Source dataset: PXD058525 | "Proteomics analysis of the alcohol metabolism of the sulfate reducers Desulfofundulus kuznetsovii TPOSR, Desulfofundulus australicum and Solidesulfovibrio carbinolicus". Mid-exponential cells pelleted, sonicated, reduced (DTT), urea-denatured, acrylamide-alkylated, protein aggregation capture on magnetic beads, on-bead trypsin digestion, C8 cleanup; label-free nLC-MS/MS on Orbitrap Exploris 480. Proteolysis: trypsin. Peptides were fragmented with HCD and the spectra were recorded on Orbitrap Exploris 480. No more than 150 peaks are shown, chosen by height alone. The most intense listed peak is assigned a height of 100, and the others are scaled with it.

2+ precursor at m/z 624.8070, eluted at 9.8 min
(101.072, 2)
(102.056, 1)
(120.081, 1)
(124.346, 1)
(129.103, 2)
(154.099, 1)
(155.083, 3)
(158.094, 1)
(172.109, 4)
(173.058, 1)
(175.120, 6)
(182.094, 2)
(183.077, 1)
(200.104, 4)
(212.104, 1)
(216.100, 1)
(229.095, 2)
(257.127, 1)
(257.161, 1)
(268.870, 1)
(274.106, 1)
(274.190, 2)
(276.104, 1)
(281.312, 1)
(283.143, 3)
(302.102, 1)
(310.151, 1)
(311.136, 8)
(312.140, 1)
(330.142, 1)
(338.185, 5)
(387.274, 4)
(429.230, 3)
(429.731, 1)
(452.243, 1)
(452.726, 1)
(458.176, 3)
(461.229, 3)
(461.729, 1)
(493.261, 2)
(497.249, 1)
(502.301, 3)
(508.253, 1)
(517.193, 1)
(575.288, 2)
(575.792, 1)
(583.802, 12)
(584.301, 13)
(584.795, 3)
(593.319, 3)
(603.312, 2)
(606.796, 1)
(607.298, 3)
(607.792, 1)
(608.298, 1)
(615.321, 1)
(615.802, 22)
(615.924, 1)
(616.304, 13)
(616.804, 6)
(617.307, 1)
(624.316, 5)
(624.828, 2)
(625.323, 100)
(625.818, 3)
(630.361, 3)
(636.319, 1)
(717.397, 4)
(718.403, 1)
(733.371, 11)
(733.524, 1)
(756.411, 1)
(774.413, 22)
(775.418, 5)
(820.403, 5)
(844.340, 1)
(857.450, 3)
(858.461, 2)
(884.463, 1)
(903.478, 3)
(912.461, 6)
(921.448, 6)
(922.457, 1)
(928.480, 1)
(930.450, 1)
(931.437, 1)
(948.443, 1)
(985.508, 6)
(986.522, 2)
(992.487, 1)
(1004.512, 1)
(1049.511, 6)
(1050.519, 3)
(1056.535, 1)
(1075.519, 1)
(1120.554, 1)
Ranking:
* QAGAM(+15.99)GSQDIVR (99%)
Molecular formula: C49H85N17O19S
Calculated mass: 1247.5928 Da
Error: +5.3 ppm
Intensity explained: 42%
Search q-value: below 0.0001
From protein: Thioredoxin (C3Y92_06075, A0A4P6HI54)
Position in protein: 127-138
Peak annotations: 101.072 is a1, 158.094 is y1-NH3, 172.109 is a2, 175.120 is y1, 182.094 is b2-H2O, 183.077 is b2-NH3, 200.104 is b2, 216.100 is SQ internal, 257.127 is b3, 257.161 is y2-NH3, 274.190 is y2, 276.104 is GAM(+15.99) internal, 310.151 is b4-H2O, 311.136 is b4-NH3, 312.140 is b4-NH3 isotope, 387.274 is y3, 429.230 is y8-CH4SO++, 429.731 is y8-CH4SO++ isotope, 458.176 is b5-NH3, 461.229 is y8++, 461.729 is y8++ isotope, 502.301 is y4, 615.802 is prec-H2O++, 616.304 is prec-H2O++ isotope, 616.804 is prec-H2O++ 2nd isotope, 617.307 is prec-H2O++ 3rd isotope, 630.361 is y5, 717.397 is y6, 718.403 is y6 isotope, 756.411 is y7-H2O, 774.413 is y7, 775.418 is y7 isotope, 844.340 is b9-H2O, 857.450 is y8-CH4SO, 858.461 is y8-CH4SO isotope, 921.448 is y8, 922.457 is y8 isotope, 985.508 is y10-CH4SO, 992.487 is y9, 1049.511 is y10, 1050.519 is y10 isotope, 1120.554 is y11
Further peaks fit a co-eluting peptide: DGEQSPGATMTR, 2+, precursor 625.28. Ions: 173.058 is b2, 302.102 is b3, 517.193 is b5, 636.319 is y6, 733.371 is y7, 820.403 is y8